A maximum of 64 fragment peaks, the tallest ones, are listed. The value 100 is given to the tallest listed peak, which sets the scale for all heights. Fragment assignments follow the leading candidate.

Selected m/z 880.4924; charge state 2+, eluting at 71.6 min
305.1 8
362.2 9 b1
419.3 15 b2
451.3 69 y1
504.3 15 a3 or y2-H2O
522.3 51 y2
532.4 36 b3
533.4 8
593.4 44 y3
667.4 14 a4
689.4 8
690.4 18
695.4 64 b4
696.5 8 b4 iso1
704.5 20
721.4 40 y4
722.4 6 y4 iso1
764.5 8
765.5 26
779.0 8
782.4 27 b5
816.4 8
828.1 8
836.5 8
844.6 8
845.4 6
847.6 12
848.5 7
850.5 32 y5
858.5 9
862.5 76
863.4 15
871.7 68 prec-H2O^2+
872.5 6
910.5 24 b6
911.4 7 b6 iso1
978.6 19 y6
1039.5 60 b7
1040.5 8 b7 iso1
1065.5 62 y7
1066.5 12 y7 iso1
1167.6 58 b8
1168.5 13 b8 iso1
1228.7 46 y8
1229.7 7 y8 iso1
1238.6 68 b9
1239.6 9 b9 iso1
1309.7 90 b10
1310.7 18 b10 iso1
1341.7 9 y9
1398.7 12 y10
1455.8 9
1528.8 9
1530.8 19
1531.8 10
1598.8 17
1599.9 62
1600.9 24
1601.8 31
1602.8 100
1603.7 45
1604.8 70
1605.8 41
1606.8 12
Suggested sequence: [TMTpro]-GGLYSQEQAAK[TMTpro]
Confidence in the match: 99%
Molecular formula: C65[13C]14H128N16[15N]4O24 | Error: -3.3 ppm | Share of listed intensity explained: 59% | Protein: Guanine nucleotide-binding protein-like 3-like protein (GNL3L, Q9NVN8) | Residues: 376-386 | Taxon: Homo sapiens

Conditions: The sample comes from Homo sapiens. Recorded for this sample: strain: HEK293; material: streptavidin pulldown of cell lysate; extract: biotinylated proteins (BASU proximity labelling, streptavidin enrichment); mixed conditions: ZIKV sfRNA-BoxB or control RNA motif, Zika virus or mock infection. Enzyme: trypsin. The peptide ions were fragmented by CID; the mass spectrometer was Q Exactive HF. Fragments were measured at unit resolution, so match them within 0.5 m/z.